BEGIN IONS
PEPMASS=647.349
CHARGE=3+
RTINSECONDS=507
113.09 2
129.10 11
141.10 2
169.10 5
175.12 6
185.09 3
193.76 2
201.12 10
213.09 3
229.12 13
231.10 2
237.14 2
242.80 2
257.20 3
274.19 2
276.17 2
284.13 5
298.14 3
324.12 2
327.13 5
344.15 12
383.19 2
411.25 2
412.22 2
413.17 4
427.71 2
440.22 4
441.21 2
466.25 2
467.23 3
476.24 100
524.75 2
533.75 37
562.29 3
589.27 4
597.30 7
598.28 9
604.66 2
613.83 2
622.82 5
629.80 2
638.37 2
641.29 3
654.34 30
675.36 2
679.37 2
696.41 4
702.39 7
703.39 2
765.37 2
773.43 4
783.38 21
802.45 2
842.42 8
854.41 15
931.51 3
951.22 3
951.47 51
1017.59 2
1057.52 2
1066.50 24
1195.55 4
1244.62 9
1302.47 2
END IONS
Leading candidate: KKPNDIPSEGTAGNDIKR (strong, 90%)
Cleavages seen: 7 of 17
Labelled peaks: 129.10 b2²⁺; 1244.62 y12; 842.42 y16²⁺; 702.39 y6; 175.12 y1; 622.82 y12²⁺; 773.43 y7; 696.41 b6; 257.20 b2; 931.51 y9; 679.37 y13²⁺; 466.25 y9²⁺
Further peaks fit a co-eluting peptide: VEDPAEGGEHVR, 2+, precursor 647.81. Ions: 229.12 b2; 274.19 y2; 344.15 b3; 411.25 y3; 654.34 y6; 783.38 y7; 854.41 y8; 951.47 y9; 1066.50 y10; 1195.55 y11

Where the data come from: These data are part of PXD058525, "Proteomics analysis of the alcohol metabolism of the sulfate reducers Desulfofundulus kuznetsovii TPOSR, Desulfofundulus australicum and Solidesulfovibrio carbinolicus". Conditions of this sample: material: cells; genotype: wild type; treatment: electron donor: ethanol; dose: 20 mM; medium: sulfate basal medium with cobalt and vitamin B12; time: mid-exponential phase. Protease used: trypsin. Instrument = Orbitrap Exploris 480; fragmentation = HCD.